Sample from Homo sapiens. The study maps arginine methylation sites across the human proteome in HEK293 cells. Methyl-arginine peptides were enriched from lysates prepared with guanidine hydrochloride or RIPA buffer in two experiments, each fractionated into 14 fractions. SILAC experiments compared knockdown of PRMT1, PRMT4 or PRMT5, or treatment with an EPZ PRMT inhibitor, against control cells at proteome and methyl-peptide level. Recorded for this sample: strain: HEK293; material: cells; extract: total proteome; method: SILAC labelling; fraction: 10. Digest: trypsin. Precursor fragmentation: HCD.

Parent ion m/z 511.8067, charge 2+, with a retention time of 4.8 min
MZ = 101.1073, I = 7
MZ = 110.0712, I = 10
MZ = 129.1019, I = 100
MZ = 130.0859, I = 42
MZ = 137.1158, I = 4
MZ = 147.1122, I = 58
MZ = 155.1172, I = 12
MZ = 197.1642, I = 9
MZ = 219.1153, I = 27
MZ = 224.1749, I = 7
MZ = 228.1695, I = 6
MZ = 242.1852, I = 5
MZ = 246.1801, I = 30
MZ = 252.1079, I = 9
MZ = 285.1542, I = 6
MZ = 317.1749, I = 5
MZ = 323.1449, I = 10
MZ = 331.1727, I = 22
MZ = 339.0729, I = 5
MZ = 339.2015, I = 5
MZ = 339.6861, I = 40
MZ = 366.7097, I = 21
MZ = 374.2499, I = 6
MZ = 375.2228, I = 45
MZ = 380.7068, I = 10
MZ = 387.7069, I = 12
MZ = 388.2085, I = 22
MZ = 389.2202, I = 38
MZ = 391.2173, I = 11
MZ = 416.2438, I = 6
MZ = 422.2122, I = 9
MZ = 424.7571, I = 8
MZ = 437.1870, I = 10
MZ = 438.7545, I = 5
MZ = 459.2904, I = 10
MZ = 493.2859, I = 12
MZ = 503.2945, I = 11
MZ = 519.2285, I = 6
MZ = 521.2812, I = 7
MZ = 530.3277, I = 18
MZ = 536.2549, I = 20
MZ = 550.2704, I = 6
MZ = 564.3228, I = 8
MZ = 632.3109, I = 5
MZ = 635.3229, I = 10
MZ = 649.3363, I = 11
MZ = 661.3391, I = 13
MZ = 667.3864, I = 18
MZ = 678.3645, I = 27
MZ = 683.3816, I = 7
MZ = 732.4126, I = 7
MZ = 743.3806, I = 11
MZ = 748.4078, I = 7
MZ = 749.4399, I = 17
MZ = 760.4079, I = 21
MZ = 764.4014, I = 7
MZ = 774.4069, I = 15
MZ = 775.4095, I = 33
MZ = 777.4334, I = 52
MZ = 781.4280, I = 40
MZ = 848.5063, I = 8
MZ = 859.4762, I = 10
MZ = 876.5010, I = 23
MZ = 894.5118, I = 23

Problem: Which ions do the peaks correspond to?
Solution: 147.1122 (y1 +K), 246.1801 (y2 +V), 459.2904 (y4 +NV), 530.3277 (y5 +A), 667.3864 (y6 +H), 781.4280 (y7 +N), 391.2173 (y7²⁺), 894.5118 (y8 +L), 242.1852 (b2 +KL), 493.2859 (b4 +NH), 564.3228 (b5 +A), 678.3645 (b6 +N), 339.6861 (b6²⁺), 777.4334 (b7 +V), 389.2202 (b7²⁺), 876.5010 (b8 +V), 438.7545 (b8²⁺), 129.1019 (y1-H2O), 130.0859 (y1-NH3), 228.1695 (y2-H2O), 764.4014 (y7-NH3), 224.1749 (b2-H2O), 339.2015 (b3-NH3), 661.3391 (b6-NH3), 331.1727 (b6-NH3²⁺), 760.4079 (b7-NH3), 380.7068 (b7-NH3²⁺), 859.4762 (b8-NH3), 101.1073 (a1), 749.4399 (a7), 848.5063 (a8), 503.2945 (prec-NH3²⁺), 252.1079 (int(NH)), 285.1542 (int(ANV)), 323.1449 (int(NHA)), 422.2122 (int(HANV)), 437.1870 (int(NHAN)), 110.0712 (Imm-H)

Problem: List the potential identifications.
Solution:
1) KLNHANVVK, high, 99%

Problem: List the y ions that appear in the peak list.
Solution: y1, y2, y4, y5, y6, y7 and y8.